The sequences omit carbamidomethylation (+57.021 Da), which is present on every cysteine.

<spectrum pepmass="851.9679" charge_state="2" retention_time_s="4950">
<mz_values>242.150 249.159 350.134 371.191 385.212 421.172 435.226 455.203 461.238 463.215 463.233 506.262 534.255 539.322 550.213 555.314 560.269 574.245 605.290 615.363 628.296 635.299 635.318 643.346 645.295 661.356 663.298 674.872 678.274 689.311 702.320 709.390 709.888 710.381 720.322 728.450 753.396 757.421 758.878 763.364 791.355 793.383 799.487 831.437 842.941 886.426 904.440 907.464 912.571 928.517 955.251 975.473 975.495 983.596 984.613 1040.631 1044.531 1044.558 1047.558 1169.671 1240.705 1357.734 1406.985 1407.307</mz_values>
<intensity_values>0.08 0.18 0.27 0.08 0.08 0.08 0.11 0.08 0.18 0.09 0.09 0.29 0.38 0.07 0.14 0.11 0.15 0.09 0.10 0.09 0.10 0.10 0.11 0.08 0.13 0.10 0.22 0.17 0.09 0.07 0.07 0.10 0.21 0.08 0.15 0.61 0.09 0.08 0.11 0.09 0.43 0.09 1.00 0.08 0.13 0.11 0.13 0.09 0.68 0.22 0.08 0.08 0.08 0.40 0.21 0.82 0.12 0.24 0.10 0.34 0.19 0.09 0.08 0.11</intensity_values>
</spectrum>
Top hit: GEYLAEGAIAPIVMLR
Probability: 99%
Chemical formula: C77H127N19O22S
Calculated monoisotopic mass: 1701.9124 Da
Explained intensity: 59%
From protein: Choline-sulfatase (XAT740_LOCUS38821, A0A815S803)
Protein positions: 383-398
Peak identities:
242.150,internal-GAI
350.134,b3
371.191,internal-LAEG
435.226,a4
463.215,b4
506.262,a5
534.255,b5
635.299,a6
645.295,b6-H2O
663.298,b6
720.322,b7
728.450,y6
763.364,a8
791.355,b8
799.487,y7
886.426,b9-H2O
904.440,b9
912.571,y8
975.473,b10
983.596,y9
1040.631,y10
1169.671,y11
1240.705,y12

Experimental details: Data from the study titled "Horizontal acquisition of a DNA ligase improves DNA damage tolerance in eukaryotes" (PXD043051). The sample is from Adineta vaga. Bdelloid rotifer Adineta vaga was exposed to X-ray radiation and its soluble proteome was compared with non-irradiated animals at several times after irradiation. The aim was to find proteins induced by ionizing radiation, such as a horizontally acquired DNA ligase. Sample details: material: whole animal soluble protein extract. The sample was digested using trypsin. The experiment used timsTOF Pro as its mass spectrometer.